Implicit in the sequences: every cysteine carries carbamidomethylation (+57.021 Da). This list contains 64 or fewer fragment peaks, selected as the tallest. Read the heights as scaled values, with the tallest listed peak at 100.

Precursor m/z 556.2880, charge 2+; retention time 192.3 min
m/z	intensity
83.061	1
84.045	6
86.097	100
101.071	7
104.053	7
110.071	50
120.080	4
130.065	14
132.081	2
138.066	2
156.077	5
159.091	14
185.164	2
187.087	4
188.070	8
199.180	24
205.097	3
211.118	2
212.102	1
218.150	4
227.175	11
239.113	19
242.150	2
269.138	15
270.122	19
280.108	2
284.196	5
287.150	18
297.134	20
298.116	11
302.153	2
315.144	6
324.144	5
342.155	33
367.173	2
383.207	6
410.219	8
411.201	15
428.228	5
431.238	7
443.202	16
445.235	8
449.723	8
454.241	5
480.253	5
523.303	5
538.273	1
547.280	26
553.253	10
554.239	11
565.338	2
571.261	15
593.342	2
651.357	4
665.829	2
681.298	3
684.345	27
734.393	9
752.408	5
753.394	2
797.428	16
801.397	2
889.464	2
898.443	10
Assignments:
84.045	Q-NH3 immonium
86.097	L/I immonium
101.071	a1
110.071	H immonium
159.091	W immonium
187.087	y1-H2O
199.180	int(LL-CO)
205.097	y1
211.118	int(TH-CO)
227.175	int(LL)
239.113	int(TH)
242.150	int(LQ)
287.150	a2
297.134	b2-H2O
298.116	b2-NH3
315.144	b2
324.144	y2-H2O
342.155	y2
367.173	int(QTH)
410.219	b3-H2O
411.201	b3-NH3
428.228	b3
443.202	y3
445.235	b7-H2O²⁺
454.241	b7²⁺
480.253	int(LQTH)
523.303	b4-H2O
547.280	precursor-H2O²⁺
553.253	y4-H2O
554.239	y4-NH3
571.261	y4
651.357	b5-H2O
684.345	y5
752.408	b6-H2O
753.394	b6-NH3
797.428	y6
889.464	b7-H2O
ID: QWLLQTHW
Estimated probability: 99%
Mass error: +0.3 ppm | Explained intensity: 78% | Cleavages seen: 6 of 7 | From protein: Fermitin family homolog 3 (FERMT3, Q86UX7) | Location: 71-78 | Neutral mass: 1110.561 Da | Order not fixed by the main ion series: Q1-W2

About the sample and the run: The sample analysed here came from Homo sapiens. The technique used to fragment the peptides was HCD.